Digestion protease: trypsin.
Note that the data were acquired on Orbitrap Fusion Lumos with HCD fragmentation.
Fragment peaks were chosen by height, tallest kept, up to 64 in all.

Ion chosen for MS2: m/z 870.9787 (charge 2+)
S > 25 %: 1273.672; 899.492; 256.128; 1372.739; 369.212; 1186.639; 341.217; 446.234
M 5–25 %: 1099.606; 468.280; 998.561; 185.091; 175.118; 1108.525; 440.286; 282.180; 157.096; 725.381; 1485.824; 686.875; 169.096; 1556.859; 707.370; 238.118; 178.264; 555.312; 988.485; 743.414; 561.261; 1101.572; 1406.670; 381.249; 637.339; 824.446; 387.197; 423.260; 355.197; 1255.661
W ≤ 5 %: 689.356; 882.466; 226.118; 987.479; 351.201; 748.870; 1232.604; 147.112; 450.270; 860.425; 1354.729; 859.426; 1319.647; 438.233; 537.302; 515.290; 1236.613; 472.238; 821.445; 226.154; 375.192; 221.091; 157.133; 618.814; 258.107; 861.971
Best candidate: SPAIVSSTVPLKDAAER (0.99)
Modifications: none
Formula: C75H129N21O26
Monoisotopic mass: 1739.9418 Da
Error: +0.6 ppm
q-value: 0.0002
Order taken from the database: S1-P2, P10-L11, A14-E16
Ion assignments: 1273.672: y12, 899.492: y8, 256.128: b3, 1372.739: y13, 369.212: b4, 1186.639: y11, 341.217: a4, 446.234: y4, 1099.606: y10, 468.280: b5, 998.561: y9, 185.091: b2, 175.118: y1, 440.286: a5, 282.180: int. PAI, 157.096: a2, 725.381: b8-H2O, 1485.824: y14, 686.875: y13 2+, 169.096: int. PA, 1556.859: y15, 238.118: b3-H2O, 555.312: b6, 743.414: y14 2+, 561.261: y5, 381.249: int. PAIV, 637.339: y12 2+, 824.446: b9-H2O, 1255.661: y12-H2O, 689.356: y6, 882.466: y8-NH3, 351.201: b4-H2O, 450.270: b5-H2O, 1354.729: y13-H2O, 537.302: b6-H2O, 258.107: int. DAA, 861.971: parent-H2O 2+